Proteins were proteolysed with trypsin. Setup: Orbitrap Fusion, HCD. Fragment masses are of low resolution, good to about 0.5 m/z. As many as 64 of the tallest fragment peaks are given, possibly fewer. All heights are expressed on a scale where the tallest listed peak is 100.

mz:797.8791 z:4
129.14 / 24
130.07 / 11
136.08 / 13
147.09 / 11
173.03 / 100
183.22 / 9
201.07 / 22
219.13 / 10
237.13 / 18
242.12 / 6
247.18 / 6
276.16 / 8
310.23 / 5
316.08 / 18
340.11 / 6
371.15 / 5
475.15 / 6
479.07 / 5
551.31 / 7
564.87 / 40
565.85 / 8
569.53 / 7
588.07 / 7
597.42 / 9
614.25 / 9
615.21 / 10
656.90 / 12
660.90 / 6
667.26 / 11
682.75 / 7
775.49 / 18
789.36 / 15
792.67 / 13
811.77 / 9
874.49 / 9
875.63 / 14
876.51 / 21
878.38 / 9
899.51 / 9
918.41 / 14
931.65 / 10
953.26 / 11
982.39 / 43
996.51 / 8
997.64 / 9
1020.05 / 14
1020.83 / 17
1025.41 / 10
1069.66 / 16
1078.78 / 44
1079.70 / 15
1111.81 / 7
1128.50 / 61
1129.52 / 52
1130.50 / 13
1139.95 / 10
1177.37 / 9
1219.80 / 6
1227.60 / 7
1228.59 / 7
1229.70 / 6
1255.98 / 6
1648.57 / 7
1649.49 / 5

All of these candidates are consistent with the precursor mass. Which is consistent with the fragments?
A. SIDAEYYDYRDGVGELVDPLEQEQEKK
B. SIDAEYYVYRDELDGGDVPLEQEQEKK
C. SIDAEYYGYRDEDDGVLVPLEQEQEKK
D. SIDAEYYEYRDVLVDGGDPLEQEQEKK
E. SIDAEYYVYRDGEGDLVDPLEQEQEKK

Answer: C, SIDAEYYGYRDEDDGVLVPLEQEQEKK.

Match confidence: confident
Peak labels: 129.14 -> y(1)-18 or y(2)-18^2, 136.08 -> immonium Y, 147.09 -> y(1), 173.03 -> a(2), 201.07 -> b(2), 316.08 -> b(3), 340.11 -> b(6)^2, 564.87 -> y(9)^2, 614.25 -> y(10)^2, 667.26 -> b(11)^2, 789.36 -> y(6), 875.63 -> b(15)^2, 918.41 -> y(7), 1128.50 -> y(9), 1129.52 -> y(9)+i, 1227.60 -> y(10)